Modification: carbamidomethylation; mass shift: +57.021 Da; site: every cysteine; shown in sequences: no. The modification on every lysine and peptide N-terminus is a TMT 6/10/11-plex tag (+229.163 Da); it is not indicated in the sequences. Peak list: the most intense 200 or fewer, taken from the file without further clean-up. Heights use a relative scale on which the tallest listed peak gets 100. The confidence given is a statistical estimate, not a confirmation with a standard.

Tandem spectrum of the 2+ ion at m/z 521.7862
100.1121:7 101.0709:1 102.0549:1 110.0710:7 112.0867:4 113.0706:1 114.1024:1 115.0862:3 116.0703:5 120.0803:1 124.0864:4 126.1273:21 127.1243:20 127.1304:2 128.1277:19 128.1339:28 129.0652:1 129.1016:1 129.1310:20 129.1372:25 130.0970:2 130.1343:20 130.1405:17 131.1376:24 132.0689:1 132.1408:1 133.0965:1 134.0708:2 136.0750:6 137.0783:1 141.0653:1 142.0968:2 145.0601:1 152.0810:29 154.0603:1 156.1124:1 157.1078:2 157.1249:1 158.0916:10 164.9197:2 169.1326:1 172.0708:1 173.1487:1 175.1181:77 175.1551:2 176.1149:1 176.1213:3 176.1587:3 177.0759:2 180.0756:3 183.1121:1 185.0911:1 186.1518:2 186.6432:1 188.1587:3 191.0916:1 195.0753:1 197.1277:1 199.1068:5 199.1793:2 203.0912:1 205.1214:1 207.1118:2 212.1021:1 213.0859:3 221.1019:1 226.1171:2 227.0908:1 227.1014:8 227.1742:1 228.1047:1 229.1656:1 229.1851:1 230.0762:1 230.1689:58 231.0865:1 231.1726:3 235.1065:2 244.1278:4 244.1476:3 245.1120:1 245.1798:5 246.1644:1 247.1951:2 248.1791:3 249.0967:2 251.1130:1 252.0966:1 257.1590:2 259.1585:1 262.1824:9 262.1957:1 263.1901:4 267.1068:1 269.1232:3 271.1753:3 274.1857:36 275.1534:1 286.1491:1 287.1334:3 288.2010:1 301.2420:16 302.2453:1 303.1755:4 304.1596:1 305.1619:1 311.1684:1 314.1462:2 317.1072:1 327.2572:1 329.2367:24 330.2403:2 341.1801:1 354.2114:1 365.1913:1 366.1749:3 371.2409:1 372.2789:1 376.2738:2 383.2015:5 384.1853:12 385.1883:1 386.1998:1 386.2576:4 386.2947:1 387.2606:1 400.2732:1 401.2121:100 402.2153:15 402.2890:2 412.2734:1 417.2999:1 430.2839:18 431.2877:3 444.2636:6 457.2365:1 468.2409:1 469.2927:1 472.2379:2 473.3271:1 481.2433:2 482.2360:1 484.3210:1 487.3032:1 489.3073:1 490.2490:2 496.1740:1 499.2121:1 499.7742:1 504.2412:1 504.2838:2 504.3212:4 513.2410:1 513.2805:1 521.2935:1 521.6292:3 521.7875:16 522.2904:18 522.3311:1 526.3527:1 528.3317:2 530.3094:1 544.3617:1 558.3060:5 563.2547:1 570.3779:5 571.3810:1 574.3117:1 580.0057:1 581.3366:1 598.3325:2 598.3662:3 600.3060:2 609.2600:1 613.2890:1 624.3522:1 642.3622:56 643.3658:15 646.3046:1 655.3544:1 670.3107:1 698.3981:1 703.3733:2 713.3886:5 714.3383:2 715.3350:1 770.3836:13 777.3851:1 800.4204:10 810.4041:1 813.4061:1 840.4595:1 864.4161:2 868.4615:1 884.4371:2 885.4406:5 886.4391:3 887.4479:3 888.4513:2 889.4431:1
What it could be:
  VTPDPER (probable)
Modifications: only the fixed ones
Chemical formula: C42[13C]4H76N11[15N]O15
Precursor mass error: -7.6 ppm
Explained intensity: 67%
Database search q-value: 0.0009
Organism: Mus musculus
Observed mass: 1041.558 Da
Order not shown by the fragments: P3-D4
Interpreted peaks: 102.0549 imm. E, 112.0867 imm. R-NH3, 126.1273 reporter ion, 127.1243 reporter ion, 127.1304 reporter ion, 128.1277 reporter ion, 128.1339 reporter ion, 129.1310 reporter ion, 129.1372 reporter ion, 130.1343 reporter ion, 130.1405 reporter ion, 131.1376 reporter ion, 132.1408 reporter ion 13C, 157.1078 y1-H2O, 158.0916 y1-NH3, 175.1181 y1, 176.1213 y1 13C, 185.0911 internal PD-CO, 199.1068 internal TP, 213.0859 internal PD, 227.1014 internal PE, 228.1047 internal PE 13C, 230.1689 tag ion, 231.1726 tag ion 13C, 286.1491 y2-H2O, 287.1334 y2-NH3, 301.2420 a1, 302.2453 a1 13C, 304.1596 y2, 305.1619 y2 13C, 329.2367 b1, 330.2403 b1 13C, 383.2015 y3-H2O, 384.1853 y3-NH3, 385.1883 y3-NH3 13C, 401.2121 y3, 402.2153 y3 13C, 402.2890 a2, 412.2734 b2-H2O, 430.2839 b2, 431.2877 b2 13C, 499.2121 y4-NH3, 521.7875 precursor++, 522.2904 precursor++ 13C, 613.2890 y5, 624.3522 b4-H2O, 642.3622 b4, 643.3658 b4 13C, 714.3383 y6, 715.3350 y6 13C, 840.4595 a6, 868.4615 b6

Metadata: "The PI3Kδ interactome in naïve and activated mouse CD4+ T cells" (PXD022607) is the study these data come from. The sample originates from Mus musculus. Enzyme: trypsin. Data were collected with HCD fragmentation on Q Exactive Plus.